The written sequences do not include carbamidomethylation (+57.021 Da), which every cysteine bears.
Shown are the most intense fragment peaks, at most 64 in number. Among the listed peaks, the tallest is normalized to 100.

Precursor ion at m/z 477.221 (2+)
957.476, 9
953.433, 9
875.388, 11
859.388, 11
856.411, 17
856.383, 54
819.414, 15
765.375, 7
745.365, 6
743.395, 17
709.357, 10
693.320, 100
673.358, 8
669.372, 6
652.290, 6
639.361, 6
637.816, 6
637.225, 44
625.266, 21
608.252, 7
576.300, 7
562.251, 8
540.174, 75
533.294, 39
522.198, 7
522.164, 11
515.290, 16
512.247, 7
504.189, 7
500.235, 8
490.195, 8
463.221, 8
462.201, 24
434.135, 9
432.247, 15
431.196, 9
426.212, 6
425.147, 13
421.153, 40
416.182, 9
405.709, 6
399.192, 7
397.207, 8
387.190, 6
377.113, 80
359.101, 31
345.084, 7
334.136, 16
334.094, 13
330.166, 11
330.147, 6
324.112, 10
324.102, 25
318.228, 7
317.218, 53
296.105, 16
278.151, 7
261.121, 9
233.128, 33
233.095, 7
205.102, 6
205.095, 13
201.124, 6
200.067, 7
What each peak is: 317.22 y3 | 432.25 y4 | 533.29 y5 | 693.32 y6 | 856.38 y7 | 261.12 b2 | 421.15 b3 | 522.20 b4 | 637.23 b5 | 504.19 b4-18 | 233.13 a2 | 953.43 precursor | 330.17 internal-TDI | 359.10 internal-CTD-18 | 377.11 internal-CTD | 425.15 internal-YCT | 490.20 internal-CTDI | 540.17 internal-YCTD
Possible identities:
1. PYCTDIGK (confidence 99%)
Modified residues: only the fixed ones; Theoretical neutral mass: 952.4324 Da; Bonds covered: 5 of 7; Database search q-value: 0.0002; Organism: Escherichia coli; Neutral mass: 952.427 Da; Peptide ends: one end was not made by the enzyme

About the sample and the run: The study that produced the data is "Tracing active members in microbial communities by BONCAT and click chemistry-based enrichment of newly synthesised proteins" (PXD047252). Organisms in this study: Saccharomyces cerevisiae and Escherichia coli str. K-12 substr. W3110. Conditions of this sample: extract: newly synthesised protein eluate (amino acid-blocked streptavidin beads). Digested with trypsin. MS used: Bruker Daltonics timsTOF series.